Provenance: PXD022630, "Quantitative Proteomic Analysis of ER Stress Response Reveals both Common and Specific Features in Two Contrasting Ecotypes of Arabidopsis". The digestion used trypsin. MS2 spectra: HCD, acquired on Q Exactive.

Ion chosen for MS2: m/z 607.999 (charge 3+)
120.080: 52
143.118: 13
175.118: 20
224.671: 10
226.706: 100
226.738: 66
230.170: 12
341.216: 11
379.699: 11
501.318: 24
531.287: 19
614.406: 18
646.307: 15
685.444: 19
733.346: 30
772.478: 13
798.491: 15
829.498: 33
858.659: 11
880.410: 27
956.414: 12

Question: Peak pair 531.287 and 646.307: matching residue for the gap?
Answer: The separation is 115.020, consistent with aspartate (D) at residue mass 115.027.

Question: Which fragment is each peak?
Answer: 175.118 [y1] | 531.287 [y4] | 646.307 [y5] | 733.346 [y6] | 880.410 [y7] | 501.318 [b3] | 614.406 [b4] | 685.444 [b5] | 772.478 [b6] | 829.498 [b7] | 120.080 [F immonium] | 230.170 [tag ion]

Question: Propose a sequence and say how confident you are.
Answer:
1. [TMT6plex]-LGTLASGIFSDIQDR | 0.99

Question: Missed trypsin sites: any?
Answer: No site was missed.